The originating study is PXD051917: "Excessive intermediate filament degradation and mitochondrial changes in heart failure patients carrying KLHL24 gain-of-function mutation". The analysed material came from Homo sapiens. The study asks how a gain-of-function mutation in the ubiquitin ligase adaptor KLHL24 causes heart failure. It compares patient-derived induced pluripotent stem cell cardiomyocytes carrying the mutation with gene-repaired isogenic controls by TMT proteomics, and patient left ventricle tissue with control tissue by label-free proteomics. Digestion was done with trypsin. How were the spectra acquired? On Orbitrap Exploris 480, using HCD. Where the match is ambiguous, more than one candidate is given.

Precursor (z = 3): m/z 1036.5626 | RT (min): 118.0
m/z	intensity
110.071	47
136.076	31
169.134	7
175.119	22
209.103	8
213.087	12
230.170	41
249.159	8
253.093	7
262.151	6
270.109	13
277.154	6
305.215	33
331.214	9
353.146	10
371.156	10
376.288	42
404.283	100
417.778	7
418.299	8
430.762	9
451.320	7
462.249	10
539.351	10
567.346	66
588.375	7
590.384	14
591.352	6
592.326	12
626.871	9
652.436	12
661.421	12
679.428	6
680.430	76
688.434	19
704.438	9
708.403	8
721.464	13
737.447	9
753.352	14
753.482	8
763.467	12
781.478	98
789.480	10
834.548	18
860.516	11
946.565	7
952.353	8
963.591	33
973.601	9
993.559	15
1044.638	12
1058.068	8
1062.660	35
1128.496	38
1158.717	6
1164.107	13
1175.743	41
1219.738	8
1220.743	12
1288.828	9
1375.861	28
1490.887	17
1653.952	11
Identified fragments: 136.076 [immonium Y]; 175.119 [y1+]; 213.087 [PD internal]; 249.159 [YL-CO internal]; 270.109 [PDG internal]; 277.154 [YL internal]; 305.215 [cleaved tag]; 371.156 [TPDG internal]; 376.288 [a1+]; 404.283 [b1+]; 417.778 [y4++]; 539.351 [a2+]; 567.346 [b2+]; 588.375 [y7++]; 652.436 [a3+]; 679.428 [y9-H2O++]; 680.430 [b3+]; 688.434 [y9++]; 704.438 [y3-NH3+]; 721.464 [y3+]; 753.482 [a4+]; 763.467 [b4-H2O+]; 781.478 [b4+]; 834.548 [y4+]; 860.516 [b5-H2O+]; 946.565 [y5-NH3+]; 963.591 [y5+]; 993.559 [b6+]; 1058.068 [y16++]; 1062.660 [y6+]; 1158.717 [y7-NH3+]; 1164.107 [y18++]; 1175.743 [y7+]; 1288.828 [y8+]; 1375.861 [y9+]; 1490.887 [y10+]; 1653.952 [y11+]
Sequence: [TMTpro]-VYLTPDGTSSEYDSILVEINK[TMTpro]R (0.99)
Modifications: a TMTpro tag on the N-terminus and a TMTpro tag on K21 | Formula: C126[13C]14H225N29[15N]4O45 | Calculated monoisotopic mass: 3106.6683 Da | Intensity explained: 71% | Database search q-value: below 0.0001 | Source protein: Plexin-B2 (PLXNB2, O15031) | Organism: Homo sapiens
Probably co-isolated: [TMTpro]-ITAAQALAHAYFAQYHDPDDEPVADPYDQSFESR (4+), giving 262.151 [y2+]; 590.384 [b3+]; 661.421 [b4+]; 753.352 [y6+]; 789.480 [b5+]; 973.601 [b7+]; 1044.638 [b8+]; 1128.496 [y9+]